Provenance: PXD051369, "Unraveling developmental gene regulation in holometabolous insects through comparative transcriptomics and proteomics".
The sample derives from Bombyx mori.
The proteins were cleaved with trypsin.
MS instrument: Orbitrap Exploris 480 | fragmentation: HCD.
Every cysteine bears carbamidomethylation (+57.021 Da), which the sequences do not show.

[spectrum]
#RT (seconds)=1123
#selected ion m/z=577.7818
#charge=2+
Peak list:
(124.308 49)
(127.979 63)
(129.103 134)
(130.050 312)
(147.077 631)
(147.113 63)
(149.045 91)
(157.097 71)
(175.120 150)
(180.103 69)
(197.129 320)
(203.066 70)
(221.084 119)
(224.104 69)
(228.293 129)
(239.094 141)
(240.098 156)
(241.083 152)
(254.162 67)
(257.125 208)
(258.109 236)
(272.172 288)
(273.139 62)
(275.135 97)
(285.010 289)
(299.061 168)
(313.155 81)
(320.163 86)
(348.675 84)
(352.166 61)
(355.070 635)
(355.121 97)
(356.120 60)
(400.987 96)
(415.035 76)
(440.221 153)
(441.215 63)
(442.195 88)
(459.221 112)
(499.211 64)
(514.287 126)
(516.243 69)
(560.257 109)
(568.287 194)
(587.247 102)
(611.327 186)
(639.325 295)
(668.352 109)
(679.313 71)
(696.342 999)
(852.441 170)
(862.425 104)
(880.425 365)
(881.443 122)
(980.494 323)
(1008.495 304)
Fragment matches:
- y1, 147.077
- y2, 275.135
- y4, 459.221
- y5, 516.243
- b2, 254.162
- b4, 440.221
- b5, 568.287
- b6, 639.325
- b6²⁺, 320.163
- b7, 696.342
- b7²⁺, 348.675
- b9, 880.425
- b10, 1008.495
- y1-NH3, 130.050
- y2-H2O, 257.125
- y2-NH3, 258.109
- y4-H2O, 441.215
- y4-NH3, 442.195
- y5-NH3, 499.211
- b7-NH3, 679.313
- b9-H2O, 862.425
- a6, 611.327
- a7, 668.352
- a10, 980.494
Possible peptides: {"RPGEQAGPSQQ": 0.99}
Mods: none; Elemental formula: C46H75N17O18; Calculated mass: 1153.5476 Da; Precursor mass error: +1.3 ppm; Bonds covered: 7 of 10; Taxon: Bombyx mori; Neutral mass: 1153.549 Da; Stretches of unproven order: R1-P2, G3-E4, P8-S9